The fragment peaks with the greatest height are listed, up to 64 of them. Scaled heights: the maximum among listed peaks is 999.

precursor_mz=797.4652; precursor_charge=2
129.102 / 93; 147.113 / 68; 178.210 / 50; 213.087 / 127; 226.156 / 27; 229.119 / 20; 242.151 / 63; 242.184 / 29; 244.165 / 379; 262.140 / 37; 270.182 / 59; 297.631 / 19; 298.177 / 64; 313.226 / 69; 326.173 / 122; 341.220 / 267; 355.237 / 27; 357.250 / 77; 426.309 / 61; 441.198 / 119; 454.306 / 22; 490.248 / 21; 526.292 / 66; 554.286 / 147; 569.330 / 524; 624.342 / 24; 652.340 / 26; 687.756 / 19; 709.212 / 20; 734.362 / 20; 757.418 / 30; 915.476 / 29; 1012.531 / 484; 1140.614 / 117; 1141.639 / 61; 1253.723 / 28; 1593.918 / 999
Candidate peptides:
* VGLAIKPGTPVAEVDK (very high)
Modified residues: none; Chemical formula: C72H124N18O22; Calculated monoisotopic mass: 1592.9138 Da; Precursor mass error: +1.3 ppm; Intensity explained: 58%; Bond coverage: 9 of 15; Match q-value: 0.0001; From protein: Ribulose-phosphate 3-epimerase (LOC113500441, A0A7E5W8R5); Protein positions: 116-131; Organism: Trichoplusia ni; Precursor neutral mass: 1592.916 Da; Order not fixed by the main ion series: V1-L3, G8-T9, P10-A12, E13-V14
Assigned peaks: 129.102 a(2) | 147.113 y(1) | 242.151 int GLA | 242.184 a(3) | 262.140 y(2) | 270.182 b(3) | 298.177 int TPV | 313.226 a(4) | 341.220 b(4) | 355.237 int GLAI | 426.309 a(5) | 454.306 b(5) | 490.248 y(4) | 757.418 y(7) | 915.476 y(9) | 1012.531 y(10) | 1140.614 y(11) | 1253.723 y(12) | 1593.918 precursor

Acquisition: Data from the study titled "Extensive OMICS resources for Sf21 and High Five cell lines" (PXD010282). Organisms in this study: Spodoptera frugiperda and Trichoplusia ni. Conditions of this sample: strain: High Five; material: cells; extract: tryptic peptides, high pH reversed-phase prefractionated; method: MaxQuant Andromeda peak list, HCD FTMS. Enzymatic digestion was performed using trypsin. Where isotope peaks gave a fragment's charge, it was converted to its singly charged m/z.